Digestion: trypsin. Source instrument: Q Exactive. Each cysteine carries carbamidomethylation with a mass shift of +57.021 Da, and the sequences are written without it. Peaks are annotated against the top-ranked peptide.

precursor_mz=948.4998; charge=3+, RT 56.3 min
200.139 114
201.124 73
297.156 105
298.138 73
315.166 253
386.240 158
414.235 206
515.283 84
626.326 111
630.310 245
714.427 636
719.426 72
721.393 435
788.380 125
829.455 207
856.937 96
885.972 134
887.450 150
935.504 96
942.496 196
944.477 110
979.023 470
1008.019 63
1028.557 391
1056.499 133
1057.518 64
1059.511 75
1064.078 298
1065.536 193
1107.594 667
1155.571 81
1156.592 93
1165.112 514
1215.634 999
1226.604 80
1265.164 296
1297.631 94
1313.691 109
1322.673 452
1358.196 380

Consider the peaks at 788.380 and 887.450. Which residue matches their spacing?
The separation is 99.070, consistent with valine (V) at residue mass 99.068.

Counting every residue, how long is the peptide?
28 amino acid residues.

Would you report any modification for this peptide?
No, none.

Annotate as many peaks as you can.
714.427,y8
829.455,y9
944.477,y10
1059.511,y11
721.393,y14(2+)
885.972,y17(2+)
935.504,y18(2+)
979.023,y19(2+)
1028.557,y20(2+)
1064.078,y21(2+)
1107.594,y22(2+)
1165.112,y23(2+)
1215.634,y24(2+)
1265.164,y25(2+)
1322.673,y26(2+)
1358.196,y27(2+)
200.139,b2
315.166,b3
414.235,b4
515.283,b5
630.310,b6
788.380,b8
887.450,b9
1008.019,b19(2+)
1065.536,b20(2+)
297.156,b3-H2O
298.138,b3-NH3
1156.592,b12-H2O
386.240,a4
942.496,prec-H2O(3+)
201.124,internal-VT

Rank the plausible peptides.
  KADVTDSAVSVTIDLIRDDDGAIGLGAR (prob. 99%)